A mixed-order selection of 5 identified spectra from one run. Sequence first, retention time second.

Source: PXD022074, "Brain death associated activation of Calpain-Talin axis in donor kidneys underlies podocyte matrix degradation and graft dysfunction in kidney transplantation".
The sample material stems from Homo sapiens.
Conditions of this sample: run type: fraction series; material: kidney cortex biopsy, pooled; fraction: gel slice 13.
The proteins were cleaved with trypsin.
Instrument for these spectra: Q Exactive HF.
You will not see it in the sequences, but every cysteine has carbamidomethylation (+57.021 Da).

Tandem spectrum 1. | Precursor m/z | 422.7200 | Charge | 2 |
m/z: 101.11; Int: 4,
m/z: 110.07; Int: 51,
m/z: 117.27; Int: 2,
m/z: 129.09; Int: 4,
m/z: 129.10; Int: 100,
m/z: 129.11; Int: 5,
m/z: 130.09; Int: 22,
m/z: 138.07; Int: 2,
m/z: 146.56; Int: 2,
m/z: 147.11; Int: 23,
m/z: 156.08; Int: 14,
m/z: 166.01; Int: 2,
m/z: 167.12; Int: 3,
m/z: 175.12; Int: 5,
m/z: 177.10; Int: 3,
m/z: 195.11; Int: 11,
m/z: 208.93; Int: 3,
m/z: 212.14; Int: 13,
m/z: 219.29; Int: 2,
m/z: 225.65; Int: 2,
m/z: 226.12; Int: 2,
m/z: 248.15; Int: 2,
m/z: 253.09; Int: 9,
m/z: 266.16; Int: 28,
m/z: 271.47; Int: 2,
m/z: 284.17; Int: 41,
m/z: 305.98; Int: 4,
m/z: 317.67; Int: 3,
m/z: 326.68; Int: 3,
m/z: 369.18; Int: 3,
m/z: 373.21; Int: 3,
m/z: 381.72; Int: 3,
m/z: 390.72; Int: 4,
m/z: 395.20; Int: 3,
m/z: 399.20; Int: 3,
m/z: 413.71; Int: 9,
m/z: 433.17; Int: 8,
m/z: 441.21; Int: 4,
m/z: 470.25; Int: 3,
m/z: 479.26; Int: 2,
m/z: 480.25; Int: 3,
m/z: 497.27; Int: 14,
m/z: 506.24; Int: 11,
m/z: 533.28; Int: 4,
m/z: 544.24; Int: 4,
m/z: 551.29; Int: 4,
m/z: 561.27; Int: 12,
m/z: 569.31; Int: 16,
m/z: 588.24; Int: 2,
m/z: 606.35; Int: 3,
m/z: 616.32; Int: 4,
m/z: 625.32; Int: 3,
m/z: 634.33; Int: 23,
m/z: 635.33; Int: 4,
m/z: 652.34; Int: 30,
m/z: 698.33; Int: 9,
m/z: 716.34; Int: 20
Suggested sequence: KM[+15.9949]GIDHK 99%
Marked peaks: y1 (147.11), y2 (284.17), y3 (399.20), y5 (569.31), y6 (716.34), b5 (561.27), b6 (698.33), y1-H2O (129.10), y1-NH3 (130.09), y2-H2O (266.16), y5-H2O (551.29), y6-CH4SO (652.34), b2-CH4SO (212.14), b5-CH4SO (497.27), b5-NH3 (544.24), b6-CH4SO (634.33), a1 (101.11), prec-CH4SO²⁺ (390.72), prec-H2O²⁺ (413.71), M[+15.9949]GID internal (433.17), imm(H) (110.07)
Elution time: 17.6 minutes

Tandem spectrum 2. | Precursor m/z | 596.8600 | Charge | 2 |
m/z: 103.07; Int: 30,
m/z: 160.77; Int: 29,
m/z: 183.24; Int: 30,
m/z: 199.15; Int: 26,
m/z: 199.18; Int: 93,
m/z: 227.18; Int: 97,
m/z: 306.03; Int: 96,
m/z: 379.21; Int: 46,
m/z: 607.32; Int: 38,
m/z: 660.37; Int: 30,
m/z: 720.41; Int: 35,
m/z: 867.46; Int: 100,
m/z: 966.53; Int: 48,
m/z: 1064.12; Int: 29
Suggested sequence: LLVFLLDGFR 99%
Marked peaks: y3 (379.21), y5 (607.32), y6 (720.41), y7 (867.46), y8 (966.53), b2 (227.18), a2 (199.18)
Elution time: 75.5 minutes

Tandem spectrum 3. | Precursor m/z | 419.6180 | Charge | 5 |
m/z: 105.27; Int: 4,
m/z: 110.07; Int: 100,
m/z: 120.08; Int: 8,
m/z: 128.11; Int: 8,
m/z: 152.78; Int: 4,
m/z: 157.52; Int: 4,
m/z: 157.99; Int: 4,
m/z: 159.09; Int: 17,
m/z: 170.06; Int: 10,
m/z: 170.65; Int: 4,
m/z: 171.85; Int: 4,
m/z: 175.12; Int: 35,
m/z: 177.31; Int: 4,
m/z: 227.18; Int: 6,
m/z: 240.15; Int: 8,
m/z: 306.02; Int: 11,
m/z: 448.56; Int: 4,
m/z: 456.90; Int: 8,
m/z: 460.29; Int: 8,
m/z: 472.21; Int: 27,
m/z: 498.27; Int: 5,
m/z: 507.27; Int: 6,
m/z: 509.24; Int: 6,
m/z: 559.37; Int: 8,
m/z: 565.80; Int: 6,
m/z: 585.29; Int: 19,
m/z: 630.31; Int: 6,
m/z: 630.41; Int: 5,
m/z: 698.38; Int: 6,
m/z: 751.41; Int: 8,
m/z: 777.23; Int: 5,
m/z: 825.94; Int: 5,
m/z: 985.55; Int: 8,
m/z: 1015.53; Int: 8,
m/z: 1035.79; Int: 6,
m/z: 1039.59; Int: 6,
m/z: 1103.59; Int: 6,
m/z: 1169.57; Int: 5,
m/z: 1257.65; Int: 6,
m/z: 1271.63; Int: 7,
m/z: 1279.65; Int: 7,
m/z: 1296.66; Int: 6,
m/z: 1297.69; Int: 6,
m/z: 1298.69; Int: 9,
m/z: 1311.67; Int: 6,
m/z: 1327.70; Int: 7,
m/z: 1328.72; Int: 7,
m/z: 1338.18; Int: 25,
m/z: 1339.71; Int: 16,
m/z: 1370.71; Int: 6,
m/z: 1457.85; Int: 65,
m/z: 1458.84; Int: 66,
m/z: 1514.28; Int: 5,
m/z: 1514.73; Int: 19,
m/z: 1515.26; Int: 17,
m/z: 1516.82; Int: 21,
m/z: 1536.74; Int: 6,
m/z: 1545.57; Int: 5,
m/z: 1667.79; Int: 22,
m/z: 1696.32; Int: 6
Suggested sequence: VRNHIMHLEEHLLCHR 99%
Marked peaks: y1 (175.12), y3 (472.21), y4 (585.29), y5 (698.38), y10³⁺ (448.56), b4 (507.27), b6 (751.41), b9²⁺ (565.80), b2-NH3²⁺ (120.08), HLEE internal (509.24), imm(H) (110.07)
Elution time: 94.0 minutes

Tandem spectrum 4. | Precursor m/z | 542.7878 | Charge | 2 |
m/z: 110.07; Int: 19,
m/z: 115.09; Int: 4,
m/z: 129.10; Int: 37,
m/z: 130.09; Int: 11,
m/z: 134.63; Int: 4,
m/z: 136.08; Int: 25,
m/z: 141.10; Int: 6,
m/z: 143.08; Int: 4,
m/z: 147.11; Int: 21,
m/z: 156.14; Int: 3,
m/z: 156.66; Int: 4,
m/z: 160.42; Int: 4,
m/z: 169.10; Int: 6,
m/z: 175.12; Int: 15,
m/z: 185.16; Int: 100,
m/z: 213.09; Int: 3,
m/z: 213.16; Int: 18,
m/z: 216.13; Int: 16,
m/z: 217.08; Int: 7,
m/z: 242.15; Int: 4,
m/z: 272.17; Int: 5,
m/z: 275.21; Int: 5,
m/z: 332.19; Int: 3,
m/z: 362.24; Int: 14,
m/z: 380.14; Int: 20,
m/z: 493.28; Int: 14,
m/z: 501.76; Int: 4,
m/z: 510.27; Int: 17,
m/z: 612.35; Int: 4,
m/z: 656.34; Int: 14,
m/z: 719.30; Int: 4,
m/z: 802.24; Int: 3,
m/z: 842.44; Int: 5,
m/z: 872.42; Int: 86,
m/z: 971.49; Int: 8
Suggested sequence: LVSEYMSKK 99%
Marked peaks: y1 (147.11), y2 (275.21), y3 (362.24), y4 (493.28), y5 (656.34), y7 (872.42), y8 (971.49), b2 (213.16), y1-H2O (129.10), y1-NH3 (130.09), a2 (185.16), SK internal (216.13), SE internal (217.08), SEY internal (380.14), imm(Y) (136.08)
Elution time: 27.6 minutes

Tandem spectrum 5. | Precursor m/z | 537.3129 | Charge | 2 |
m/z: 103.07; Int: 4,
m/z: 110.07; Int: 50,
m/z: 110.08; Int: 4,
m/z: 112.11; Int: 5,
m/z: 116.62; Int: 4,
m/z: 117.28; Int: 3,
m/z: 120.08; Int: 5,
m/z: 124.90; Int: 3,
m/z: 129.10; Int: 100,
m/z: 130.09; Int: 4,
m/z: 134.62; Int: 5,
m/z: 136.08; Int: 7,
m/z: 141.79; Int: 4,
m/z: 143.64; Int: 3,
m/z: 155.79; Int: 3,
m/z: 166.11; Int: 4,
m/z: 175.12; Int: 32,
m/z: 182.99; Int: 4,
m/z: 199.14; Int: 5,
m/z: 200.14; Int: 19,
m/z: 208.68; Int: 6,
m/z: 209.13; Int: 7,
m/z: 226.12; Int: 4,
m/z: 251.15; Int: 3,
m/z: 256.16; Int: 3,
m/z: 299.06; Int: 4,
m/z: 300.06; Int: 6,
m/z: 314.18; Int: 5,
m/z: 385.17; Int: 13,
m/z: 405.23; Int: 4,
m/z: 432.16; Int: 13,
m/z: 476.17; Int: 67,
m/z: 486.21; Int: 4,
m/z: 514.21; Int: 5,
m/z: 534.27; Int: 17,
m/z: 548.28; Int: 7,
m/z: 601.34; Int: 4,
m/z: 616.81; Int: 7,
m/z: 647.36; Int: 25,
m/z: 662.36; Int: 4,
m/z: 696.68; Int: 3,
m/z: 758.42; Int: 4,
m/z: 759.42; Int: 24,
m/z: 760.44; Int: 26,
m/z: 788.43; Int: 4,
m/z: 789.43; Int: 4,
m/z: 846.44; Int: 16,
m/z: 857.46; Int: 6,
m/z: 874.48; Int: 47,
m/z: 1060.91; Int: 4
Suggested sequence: AKNLIEVMR 99%
Marked peaks: y1 (175.12), y3 (405.23), y4 (534.27), y5 (647.36), y6 (760.44), y7 (874.48), b2 (200.14), b3 (314.18), y7-NH3 (857.46)
Elution time: 36.5 minutes